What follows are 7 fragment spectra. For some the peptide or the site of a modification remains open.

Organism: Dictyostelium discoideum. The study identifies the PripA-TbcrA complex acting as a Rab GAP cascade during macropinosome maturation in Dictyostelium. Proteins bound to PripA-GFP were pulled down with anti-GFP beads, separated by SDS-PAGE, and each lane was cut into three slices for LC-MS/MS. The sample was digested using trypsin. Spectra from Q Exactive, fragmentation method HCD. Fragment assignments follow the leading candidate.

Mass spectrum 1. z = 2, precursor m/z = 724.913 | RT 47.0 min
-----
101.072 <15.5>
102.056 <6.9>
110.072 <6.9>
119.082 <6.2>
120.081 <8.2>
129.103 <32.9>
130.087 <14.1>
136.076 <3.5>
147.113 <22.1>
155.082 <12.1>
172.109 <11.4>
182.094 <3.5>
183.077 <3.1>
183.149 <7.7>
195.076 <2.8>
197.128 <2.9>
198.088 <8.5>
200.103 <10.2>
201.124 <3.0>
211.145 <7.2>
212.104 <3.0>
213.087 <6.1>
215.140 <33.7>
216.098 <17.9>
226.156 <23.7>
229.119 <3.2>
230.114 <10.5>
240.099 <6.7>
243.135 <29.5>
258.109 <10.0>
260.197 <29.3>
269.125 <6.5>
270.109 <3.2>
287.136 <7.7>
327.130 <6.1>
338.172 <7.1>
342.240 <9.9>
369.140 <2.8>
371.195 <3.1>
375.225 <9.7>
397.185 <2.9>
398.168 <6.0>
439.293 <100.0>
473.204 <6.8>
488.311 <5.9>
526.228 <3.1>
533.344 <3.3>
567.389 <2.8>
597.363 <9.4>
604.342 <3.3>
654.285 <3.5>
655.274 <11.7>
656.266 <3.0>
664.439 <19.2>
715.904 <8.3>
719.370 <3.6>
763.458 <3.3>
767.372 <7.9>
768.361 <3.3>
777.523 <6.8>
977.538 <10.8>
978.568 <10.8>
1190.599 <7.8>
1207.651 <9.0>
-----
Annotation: 342.240 = y3 +PIL; 439.293 = y4 +P; 567.389 = y5 +K; 664.439 = y6 +P; 777.523 = y7 +L; 200.103 = b2 +QA; 287.136 = b3 +S; 182.094 = b2-H2O; 183.077 = b2-NH3; 269.125 = b3-H2O; 270.109 = b3-NH3; 397.185 = b4-H2O; 398.168 = b4-NH3; 526.228 = b5-NH3; 654.285 = b6-H2O; 655.274 = b6-NH3; 767.372 = b7-H2O; 768.361 = b7-NH3; 101.072 = a1; 172.109 = a2; 715.904 = precursor-H2O^2+; 371.195 = internal-QEL; 473.204 = internal-SQQE; 533.344 = internal-PKPPI; 102.056 = immonium E
Rank 1: QASQQELPKPPIL
Confidence in the match: 0.99

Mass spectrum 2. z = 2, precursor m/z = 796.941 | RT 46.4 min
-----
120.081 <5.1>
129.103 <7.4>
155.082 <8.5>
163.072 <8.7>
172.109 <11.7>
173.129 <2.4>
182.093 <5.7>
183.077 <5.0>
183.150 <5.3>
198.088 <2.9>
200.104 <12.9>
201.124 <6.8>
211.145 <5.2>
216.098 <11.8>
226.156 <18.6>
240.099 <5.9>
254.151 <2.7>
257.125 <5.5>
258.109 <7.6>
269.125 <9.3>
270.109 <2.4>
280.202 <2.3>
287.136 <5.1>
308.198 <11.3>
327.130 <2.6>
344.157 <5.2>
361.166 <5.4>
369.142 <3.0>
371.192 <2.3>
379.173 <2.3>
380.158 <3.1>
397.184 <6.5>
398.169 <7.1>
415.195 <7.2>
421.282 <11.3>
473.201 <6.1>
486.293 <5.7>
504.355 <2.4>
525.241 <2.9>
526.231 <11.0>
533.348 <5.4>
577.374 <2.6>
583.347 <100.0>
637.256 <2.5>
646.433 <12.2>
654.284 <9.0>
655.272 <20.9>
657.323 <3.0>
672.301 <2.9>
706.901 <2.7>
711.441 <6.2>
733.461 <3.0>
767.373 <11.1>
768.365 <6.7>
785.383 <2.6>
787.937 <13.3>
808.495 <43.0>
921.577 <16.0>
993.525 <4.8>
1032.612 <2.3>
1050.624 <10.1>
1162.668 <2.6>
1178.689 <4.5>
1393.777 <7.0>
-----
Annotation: 163.072 = y2 +SG; 486.293 = y5 +PIL; 583.347 = y6 +P; 711.441 = y7 +K; 808.495 = y8 +P; 921.577 = y9 +L; 1050.624 = y10 +E; 1178.689 = y11 +Q; 1393.777 = y13 +SQ; 200.104 = b2 +QA; 287.136 = b3 +S; 415.195 = b4 +Q; 672.301 = b6 +QE; 785.383 = b7 +L; 1032.612 = y10-H2O; 182.093 = b2-H2O; 183.077 = b2-NH3; 269.125 = b3-H2O; 270.109 = b3-NH3; 397.184 = b4-H2O; 398.169 = b4-NH3; 525.241 = b5-H2O; 526.231 = b5-NH3; 654.284 = b6-H2O; 655.272 = b6-NH3; 767.373 = b7-H2O; 706.901 = b13-H2O^2+; 172.109 = a2; 787.937 = precursor-H2O^2+; 173.129 = internal-LS-CO; 183.150 = internal-LP-CO; 198.088 = internal-SQ-H2O; 201.124 = internal-LS; 211.145 = internal-LP; 216.098 = internal-SQ; 226.156 = internal-PK; 240.099 = internal-QE-H2O; 257.125 = internal-QQ; 258.109 = internal-QE; 308.198 = internal-PPI; 344.157 = internal-SQQ; 371.192 = internal-QEL; 421.282 = internal-PPIL; 473.201 = internal-SQQE; 533.348 = internal-PKPPI; 646.433 = internal-PKPPIL
Rank 1: QASQQELPKPPILSG
Confidence in the match: 0.99

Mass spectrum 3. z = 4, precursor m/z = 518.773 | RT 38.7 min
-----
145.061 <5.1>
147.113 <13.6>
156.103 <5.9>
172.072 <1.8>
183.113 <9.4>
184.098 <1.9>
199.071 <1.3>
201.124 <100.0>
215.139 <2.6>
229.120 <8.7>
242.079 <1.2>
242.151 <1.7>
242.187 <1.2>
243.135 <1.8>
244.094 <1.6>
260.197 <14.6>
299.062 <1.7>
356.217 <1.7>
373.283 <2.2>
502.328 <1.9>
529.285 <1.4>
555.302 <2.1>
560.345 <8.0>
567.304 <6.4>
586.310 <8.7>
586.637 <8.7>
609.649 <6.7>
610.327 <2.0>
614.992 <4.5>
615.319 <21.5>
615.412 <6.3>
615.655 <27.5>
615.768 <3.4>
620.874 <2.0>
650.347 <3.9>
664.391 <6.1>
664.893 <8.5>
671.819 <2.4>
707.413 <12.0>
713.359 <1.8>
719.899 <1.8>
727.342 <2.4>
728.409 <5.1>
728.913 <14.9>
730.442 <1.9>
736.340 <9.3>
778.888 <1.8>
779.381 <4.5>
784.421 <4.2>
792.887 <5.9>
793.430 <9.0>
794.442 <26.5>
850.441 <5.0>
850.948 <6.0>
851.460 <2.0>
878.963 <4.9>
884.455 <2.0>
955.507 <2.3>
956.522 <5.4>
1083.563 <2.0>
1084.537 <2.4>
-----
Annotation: 147.113 = y1 +K; 260.197 = y2 +L; 373.283 = y3 +I; 502.328 = y4 +E; 615.412 = y5 +L; 730.442 = y6 +N[+0.9840]; 956.522 = y8 +PE; 620.874 = y10^2+ +KR; 664.391 = y11^2+ +S; 728.913 = y12^2+ +E; 793.430 = y13^2+ +E; 529.285 = y13^3+; 850.441 = y14^2+ +N; 567.304 = y14^3+; 878.963 = y15^2+ +G; 586.310 = y15^3+; 615.319 = y16^3+ +S; 229.120 = b2 +DL; 671.819 = b12^2+; 242.187 = y2-H2O; 719.899 = y12-H2O^2+; 784.421 = y13-H2O^2+; 201.124 = a2; 145.061 = internal-SG; 172.072 = internal-GN; 215.139 = internal-LE-CO; 243.135 = internal-LE; 244.094 = internal-NE; 615.655 = y16^3+ isotope; 664.893 = y11^2+ isotope; 850.948 = y14^2+ isotope
Rank 1: DLSGNEESKRPEN[+0.9840]LEILK
Confidence in the match: 0.99

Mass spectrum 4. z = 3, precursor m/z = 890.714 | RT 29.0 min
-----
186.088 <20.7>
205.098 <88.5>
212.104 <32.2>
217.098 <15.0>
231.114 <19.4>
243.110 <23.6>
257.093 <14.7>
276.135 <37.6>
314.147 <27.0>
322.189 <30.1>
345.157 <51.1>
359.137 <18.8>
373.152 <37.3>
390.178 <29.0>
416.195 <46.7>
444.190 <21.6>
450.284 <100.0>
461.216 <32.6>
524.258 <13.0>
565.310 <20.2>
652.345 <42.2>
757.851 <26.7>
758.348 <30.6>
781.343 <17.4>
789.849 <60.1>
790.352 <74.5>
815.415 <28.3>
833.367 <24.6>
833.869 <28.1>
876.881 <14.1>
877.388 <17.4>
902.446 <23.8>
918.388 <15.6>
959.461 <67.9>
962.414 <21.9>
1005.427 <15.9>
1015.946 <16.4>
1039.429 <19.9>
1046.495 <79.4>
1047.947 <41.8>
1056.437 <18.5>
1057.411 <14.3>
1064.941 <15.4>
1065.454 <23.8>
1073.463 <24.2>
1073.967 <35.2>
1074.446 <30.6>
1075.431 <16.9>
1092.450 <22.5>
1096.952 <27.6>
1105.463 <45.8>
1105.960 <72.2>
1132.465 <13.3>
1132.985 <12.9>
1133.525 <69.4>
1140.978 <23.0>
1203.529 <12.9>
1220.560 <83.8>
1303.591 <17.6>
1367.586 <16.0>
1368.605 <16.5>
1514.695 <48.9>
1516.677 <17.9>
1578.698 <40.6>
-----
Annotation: 450.284 = y3 +FRK; 565.310 = y4 +D; 652.345 = y5 +S; 815.415 = y6 +Y; 902.446 = y7 +S; 959.461 = y8 +G; 1046.495 = y9 +S; 1133.525 = y10 +S; 1220.560 = y11 +S; 1367.586 = y12 +M[+15.9949]; 1578.698 = y14 +PN; 789.849 = y14^2+; 833.367 = y15^2+ +S; 876.881 = y16^2+ +S; 962.414 = y18^2+ +GN; 1047.947 = y20^2+ +GN; 1105.463 = y21^2+ +N[+0.9840]; 1140.978 = y22^2+ +A; 205.098 = b2 +FG; 276.135 = b3 +A; 390.178 = b4 +N; 461.216 = b5 +A; 1203.529 = y11-NH3; 1303.591 = y12-CH4SO; 1514.695 = y14-CH4SO; 757.851 = y14-CH4SO^2+; 781.343 = y14-NH3^2+; 1015.946 = y20-CH4SO^2+; 1039.429 = y20-NH3^2+; 1073.463 = y21-CH4SO^2+; 1096.952 = y21-NH3^2+; 1132.465 = y22-NH3^2+; 373.152 = b4-NH3; 444.190 = b5-NH3; 186.088 = internal-AN; 212.104 = internal-PN; 243.110 = internal-GAN; 314.147 = internal-GANA; 359.137 = internal-PNM[+15.9949]; 758.348 = y14-CH4SO^2+ isotope; 790.352 = y14^2+ isotope; 833.869 = y15^2+ isotope; 877.388 = y16^2+ isotope; 1073.967 = y21-CH4SO^2+ isotope; 1105.960 = y21^2+ isotope
Rank 1: FGANAN[+0.9840]GNGNSSPNM[+15.9949]SSSGSYSDFRK
Confidence in the match: 0.95

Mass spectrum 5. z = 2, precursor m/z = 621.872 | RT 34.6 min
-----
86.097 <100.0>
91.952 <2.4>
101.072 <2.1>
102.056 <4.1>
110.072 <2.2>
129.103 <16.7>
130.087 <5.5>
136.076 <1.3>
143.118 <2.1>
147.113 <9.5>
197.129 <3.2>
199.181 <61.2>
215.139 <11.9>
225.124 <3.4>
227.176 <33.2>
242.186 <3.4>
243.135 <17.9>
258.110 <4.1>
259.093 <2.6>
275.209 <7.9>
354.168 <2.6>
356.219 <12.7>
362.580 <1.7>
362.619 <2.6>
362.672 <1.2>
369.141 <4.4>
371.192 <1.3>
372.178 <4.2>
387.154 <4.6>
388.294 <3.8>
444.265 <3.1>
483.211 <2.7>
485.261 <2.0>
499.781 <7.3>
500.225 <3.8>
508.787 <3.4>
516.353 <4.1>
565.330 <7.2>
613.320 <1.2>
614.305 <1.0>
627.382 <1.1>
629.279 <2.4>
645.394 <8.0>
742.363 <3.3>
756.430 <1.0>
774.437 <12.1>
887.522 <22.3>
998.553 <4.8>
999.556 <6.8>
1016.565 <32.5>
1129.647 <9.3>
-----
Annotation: 147.113 = y1 +K; 388.294 = y3 +KL; 887.522 = y7; 444.265 = y7^2+; 1129.647 = y9 +EL; 565.330 = y9^2+; 243.135 = b2 +LE; 356.219 = b3 +L; 485.261 = b4 +E; 614.305 = b5 +E; 742.363 = b6 +Q; 129.103 = y1-H2O; 130.087 = y1-NH3; 242.186 = y2-H2O; 225.124 = b2-H2O; 215.139 = a2; 258.110 = internal-EQ; 259.093 = internal-EE; 354.168 = internal-ELE-H2O; 369.141 = internal-EEQ-H2O; 371.192 = internal-EQL; 372.178 = internal-ELE; 387.154 = internal-EEQ; 86.097 = immonium L/I; 101.072 = immonium Q; 102.056 = immonium E
Rank 1: LELEEQLKLK
Confidence in the match: 0.99

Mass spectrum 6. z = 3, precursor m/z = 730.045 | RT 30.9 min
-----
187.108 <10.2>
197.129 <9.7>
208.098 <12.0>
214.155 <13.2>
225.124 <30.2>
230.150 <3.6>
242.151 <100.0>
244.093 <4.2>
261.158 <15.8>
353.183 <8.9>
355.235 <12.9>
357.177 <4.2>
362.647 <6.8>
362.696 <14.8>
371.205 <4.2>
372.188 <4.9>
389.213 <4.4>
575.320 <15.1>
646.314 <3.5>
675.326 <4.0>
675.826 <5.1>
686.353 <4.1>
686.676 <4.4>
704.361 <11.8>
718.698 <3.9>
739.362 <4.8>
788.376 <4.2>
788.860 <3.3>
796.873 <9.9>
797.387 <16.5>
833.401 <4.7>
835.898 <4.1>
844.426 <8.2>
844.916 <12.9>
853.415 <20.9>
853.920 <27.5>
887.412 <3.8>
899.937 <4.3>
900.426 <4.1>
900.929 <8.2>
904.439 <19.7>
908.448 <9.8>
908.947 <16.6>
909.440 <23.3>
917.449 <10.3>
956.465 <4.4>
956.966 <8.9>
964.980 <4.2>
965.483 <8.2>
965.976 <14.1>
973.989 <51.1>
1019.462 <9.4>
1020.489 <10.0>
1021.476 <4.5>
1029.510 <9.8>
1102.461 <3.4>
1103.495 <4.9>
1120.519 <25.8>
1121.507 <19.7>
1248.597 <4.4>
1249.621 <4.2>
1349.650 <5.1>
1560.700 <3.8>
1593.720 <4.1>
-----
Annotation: 261.158 = y2 +NK; 389.213 = y3 +Q; 575.320 = y4 +K[+58.0055]; 704.361 = y5 +E; 833.401 = y6 +E; 904.439 = y7 +A; 1019.462 = y8 +D; 1120.519 = y9 +T; 1248.597 = y10 +K; 1349.650 = y11 +T; 675.326 = y11^2+; 739.362 = y12^2+ +Q; 796.873 = y13^2+ +D; 853.415 = y14^2+ +L; 917.449 = y15^2+ +Q; 973.989 = y16^2+ +L; 242.151 = b2 +LQ; 355.235 = b3 +L; 371.205 = y3-H2O; 372.188 = y3-NH3; 686.353 = y5-H2O; 887.412 = y7-NH3; 1103.495 = y9-NH3; 788.376 = y13-NH3^2+; 844.426 = y14-H2O^2+; 844.916 = y14-NH3^2+; 908.448 = y15-H2O^2+; 908.947 = y15-NH3^2+; 964.980 = y16-H2O^2+; 965.483 = y16-NH3^2+; 1029.510 = y17-NH3^2+; 225.124 = b2-NH3; 214.155 = a2; 230.150 = internal-TK; 244.093 = internal-DQ; 357.177 = internal-QLD; 675.826 = y11^2+ isotope; 853.920 = y14^2+ isotope
Rank 1: LQLQLDQTKTDAEEK[+58.0055]QNK
Confidence in the match: 0.75

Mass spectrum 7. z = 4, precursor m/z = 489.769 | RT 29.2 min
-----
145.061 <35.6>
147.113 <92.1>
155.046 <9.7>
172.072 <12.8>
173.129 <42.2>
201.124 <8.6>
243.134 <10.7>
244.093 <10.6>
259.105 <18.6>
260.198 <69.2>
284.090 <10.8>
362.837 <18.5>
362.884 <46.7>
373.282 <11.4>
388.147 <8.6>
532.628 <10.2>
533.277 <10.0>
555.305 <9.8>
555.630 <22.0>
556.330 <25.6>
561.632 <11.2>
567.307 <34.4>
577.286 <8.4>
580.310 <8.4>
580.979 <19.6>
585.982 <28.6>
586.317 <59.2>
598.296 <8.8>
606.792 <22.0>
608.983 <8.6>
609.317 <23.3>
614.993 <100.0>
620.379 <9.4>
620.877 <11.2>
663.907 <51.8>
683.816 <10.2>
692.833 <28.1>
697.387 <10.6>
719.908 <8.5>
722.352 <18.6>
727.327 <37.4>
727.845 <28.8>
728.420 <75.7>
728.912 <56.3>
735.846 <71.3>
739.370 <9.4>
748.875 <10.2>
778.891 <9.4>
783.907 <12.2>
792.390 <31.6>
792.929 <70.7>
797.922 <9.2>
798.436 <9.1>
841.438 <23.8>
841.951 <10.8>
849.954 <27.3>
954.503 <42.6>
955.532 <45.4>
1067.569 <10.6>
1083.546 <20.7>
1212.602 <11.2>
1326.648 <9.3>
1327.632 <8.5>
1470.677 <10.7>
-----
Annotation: 147.113 = y1 +K; 260.198 = y2 +L; 373.282 = y3 +I; 556.330 = y9^2+; 620.379 = y10^2+ +K; 728.420 = y12^2+ +ES; 849.954 = y14^2+ +NE; 585.982 = y15^3+ +G; 614.993 = y16^3+ +S; 201.124 = b2 +LS; 792.390 = b14^2+; 719.908 = y12-NH3^2+; 841.438 = y14-NH3^2+; 173.129 = a2; 145.061 = internal-SG; 172.072 = internal-GN; 243.134 = internal-LE; 244.093 = internal-NE; 259.105 = internal-SGN; 388.147 = internal-SGNE; 586.317 = y15^3+ isotope; 620.877 = y10^2+ isotope
Rank 1: LSGNEESKRPENLEILK
Confidence in the match: 0.98